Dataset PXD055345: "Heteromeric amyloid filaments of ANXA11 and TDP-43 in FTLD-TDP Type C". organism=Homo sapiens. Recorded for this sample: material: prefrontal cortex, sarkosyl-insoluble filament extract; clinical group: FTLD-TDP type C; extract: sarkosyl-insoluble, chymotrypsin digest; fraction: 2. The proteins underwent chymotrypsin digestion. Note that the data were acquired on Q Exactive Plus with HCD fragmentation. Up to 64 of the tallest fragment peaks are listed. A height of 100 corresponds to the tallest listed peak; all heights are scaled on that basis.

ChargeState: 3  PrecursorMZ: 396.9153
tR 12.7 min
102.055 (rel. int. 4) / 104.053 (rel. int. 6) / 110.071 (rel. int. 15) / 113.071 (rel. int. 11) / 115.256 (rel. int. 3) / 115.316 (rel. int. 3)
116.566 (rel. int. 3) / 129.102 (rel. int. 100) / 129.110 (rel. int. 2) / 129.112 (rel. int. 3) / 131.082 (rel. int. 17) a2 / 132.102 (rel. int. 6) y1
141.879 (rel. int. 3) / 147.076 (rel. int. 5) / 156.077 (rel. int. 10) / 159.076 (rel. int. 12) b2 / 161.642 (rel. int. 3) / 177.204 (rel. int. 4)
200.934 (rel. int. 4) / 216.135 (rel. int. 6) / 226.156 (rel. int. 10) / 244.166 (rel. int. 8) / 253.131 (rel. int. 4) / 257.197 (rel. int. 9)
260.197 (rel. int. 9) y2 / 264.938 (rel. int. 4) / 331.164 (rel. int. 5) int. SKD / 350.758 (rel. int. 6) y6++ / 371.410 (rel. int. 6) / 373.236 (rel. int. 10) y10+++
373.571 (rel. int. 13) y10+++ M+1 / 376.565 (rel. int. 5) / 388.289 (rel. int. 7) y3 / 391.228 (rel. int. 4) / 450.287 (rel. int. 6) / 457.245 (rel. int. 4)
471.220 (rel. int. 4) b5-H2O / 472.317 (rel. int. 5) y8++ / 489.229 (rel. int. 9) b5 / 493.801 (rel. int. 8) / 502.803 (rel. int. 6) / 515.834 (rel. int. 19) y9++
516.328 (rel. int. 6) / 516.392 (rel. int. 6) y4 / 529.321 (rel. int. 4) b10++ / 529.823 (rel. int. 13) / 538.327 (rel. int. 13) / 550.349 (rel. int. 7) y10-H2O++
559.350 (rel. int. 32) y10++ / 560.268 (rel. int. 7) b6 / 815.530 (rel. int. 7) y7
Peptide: ASSKDAIKKKL [high]
Modifications: none | Chemical formula: C52H97N15O16 | Calculated monoisotopic mass: 1187.7238 Da | Precursor mass error: +0.3 ppm | Cleavages seen: 10 of 10 | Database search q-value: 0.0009 | Source protein: Cofilin-1 (CFL1, P23528) | Observed mass: 1187.724 Da